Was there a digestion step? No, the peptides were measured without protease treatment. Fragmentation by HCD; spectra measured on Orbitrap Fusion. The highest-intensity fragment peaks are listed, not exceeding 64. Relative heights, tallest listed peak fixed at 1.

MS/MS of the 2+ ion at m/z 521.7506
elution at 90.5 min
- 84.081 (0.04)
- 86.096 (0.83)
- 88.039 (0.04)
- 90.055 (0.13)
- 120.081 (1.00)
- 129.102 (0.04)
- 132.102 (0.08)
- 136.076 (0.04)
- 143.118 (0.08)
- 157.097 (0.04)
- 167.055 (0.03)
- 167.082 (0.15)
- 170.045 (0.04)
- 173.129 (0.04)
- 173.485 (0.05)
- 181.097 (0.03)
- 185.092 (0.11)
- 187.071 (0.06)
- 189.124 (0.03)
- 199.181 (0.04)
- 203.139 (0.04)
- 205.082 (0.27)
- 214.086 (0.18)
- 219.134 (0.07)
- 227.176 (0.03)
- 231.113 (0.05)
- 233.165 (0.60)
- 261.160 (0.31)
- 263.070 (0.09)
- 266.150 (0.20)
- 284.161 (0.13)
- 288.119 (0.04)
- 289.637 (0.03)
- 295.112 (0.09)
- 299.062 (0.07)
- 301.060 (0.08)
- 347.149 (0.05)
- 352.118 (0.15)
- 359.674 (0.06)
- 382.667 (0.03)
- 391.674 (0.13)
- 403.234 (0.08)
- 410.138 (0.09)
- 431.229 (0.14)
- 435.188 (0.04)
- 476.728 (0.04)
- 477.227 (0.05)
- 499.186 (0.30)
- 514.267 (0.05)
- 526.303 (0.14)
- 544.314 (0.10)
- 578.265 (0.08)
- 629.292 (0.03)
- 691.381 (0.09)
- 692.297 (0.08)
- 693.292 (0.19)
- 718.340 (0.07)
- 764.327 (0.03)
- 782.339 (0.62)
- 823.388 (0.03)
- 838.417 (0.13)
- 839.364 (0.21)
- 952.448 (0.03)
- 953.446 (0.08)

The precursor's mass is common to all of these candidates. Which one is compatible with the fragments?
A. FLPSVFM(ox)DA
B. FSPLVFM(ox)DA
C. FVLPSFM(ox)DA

Choice A, FLPSVFM(ox)DA. Matches among the b and y ions: 10 for A, 8 for B and 8 for C.

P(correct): 99%
Peak identities:
86.096: immonium L/I
88.039: immonium D
90.055: y1
120.081: immonium F
157.097: internal PS-CO
167.082: internal PS-H2O
185.092: internal PS
187.071: y2-H2O
205.082: y2
233.165: a2
261.160: b2
263.070: internal M(ox)D
266.150: internal PSV-H2O
284.161: internal PSV
288.119: y3-CH4SO
295.112: internal FM(ox)
352.118: y3
410.138: internal FM(ox)D
431.229: internal PSVF
435.188: y4-CH4SO
499.186: y4
526.303: b5-H2O
544.314: b5
578.265: internal PSVFM(ox)
691.381: b6
693.292: internal PSVFM(ox)D
718.340: y7-CH4SO
764.327: y7-H2O
782.339: y7
838.417: b7
953.446: b8